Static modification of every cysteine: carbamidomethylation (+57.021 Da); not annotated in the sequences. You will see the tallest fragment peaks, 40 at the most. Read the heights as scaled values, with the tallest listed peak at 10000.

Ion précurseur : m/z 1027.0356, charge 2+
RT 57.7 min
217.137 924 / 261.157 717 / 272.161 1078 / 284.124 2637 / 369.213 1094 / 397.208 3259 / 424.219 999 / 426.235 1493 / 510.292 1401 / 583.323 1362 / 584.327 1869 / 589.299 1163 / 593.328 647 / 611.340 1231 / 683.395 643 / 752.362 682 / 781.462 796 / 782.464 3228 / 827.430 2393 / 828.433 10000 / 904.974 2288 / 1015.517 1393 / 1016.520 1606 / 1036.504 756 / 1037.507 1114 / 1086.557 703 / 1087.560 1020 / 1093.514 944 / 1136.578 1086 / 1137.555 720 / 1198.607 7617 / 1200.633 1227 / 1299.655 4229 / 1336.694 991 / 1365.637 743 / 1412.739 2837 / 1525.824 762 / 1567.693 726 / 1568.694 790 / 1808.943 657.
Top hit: MIPGEIITPEGDIELNVGR (90%)
Mass error: +0.2 ppm
Intensity explained: 40%
Bonds covered: 5 of 18
Protein match: Urease subunit beta (ureB, P74386)
Protein positions: 4-22
Taxon: Synechocystis sp.
Precursor neutral mass: 2052.057 Da
Cleavage: one end was not made by the enzyme
Order not shown by the fragments: M1-I2, P3-E5, P9-R19
Fragment matches:
1198.607,y11
1299.655,y12
397.208,internal IPGE
1412.739,y13
284.124,internal PGE
904.974,y17++
510.292,internal PGEII
611.340,internal PGEIIT
217.137,a2
1525.824,y14
1808.943,y17

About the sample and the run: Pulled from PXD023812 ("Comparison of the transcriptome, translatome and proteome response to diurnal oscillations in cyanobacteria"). Material from Synechocystis sp. PCC 6803 substr. GT-I was analysed. Sample conditions: strain: PCC 6803 substrain GT-I; material: cells; medium: BG-11; setting: turbidostat photobioreactor, artificial day-night light regime, 7% CO2. Digestion protease: trypsin. The mass spectrometer used was Q Exactive HF, with HCD as the fragmentation method.